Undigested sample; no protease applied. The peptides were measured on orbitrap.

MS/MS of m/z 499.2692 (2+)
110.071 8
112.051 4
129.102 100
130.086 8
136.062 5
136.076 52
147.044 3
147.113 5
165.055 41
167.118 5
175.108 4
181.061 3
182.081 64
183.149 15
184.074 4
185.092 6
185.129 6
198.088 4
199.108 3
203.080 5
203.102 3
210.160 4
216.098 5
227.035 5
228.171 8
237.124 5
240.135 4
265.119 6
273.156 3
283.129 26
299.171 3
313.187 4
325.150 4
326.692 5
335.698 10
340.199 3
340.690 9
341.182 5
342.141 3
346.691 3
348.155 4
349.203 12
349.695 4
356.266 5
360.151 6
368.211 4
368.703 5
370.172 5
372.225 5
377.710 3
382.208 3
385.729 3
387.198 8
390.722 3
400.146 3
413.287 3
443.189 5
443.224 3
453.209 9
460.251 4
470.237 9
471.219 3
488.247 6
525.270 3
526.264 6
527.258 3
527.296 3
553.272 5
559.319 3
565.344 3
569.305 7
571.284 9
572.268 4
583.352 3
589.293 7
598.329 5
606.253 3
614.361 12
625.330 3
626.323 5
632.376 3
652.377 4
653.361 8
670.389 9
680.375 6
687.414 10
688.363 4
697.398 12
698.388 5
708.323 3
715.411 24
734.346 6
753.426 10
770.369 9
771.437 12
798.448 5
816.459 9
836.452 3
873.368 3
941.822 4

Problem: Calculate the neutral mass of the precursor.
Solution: The calculation (m/z − 1.00728) × 2 returns 996.524 Da.

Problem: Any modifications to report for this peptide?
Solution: No, none.

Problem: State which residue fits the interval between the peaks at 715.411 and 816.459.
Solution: Delta = 101.048; match: threonine (T) (residue mass 101.048).

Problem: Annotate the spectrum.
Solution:
* 182.081 = y1
* 283.129 = y2
* 770.369 = y7
* 228.171 = b2
* 356.266 = b3
* 413.287 = b4
* 614.361 = b6
* 715.411 = b7
* 816.459 = b8
* 265.119 = y2-H2O
* 210.160 = b2-H2O
* 299.171 = b6-NH3^2+
* 697.398 = b7-H2O
* 698.388 = b7-NH3
* 349.203 = b7-H2O^2+
* 349.695 = b7-NH3^2+
* 798.448 = b8-H2O
* 687.414 = a7
* 273.156 = int KGS
* 360.151 = int GSNT
* 372.225 = int VKGS
* 387.198 = int KGSN
* 136.076 = immonium Y

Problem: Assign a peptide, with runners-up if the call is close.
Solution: KVKGSNTTY
Reliability: almost certain, 99%

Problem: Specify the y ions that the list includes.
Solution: y1, y2 and y7.

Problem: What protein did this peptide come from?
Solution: Mth938 domain-containing protein (AAMDC, Q9H7C9), residues 15 to 23.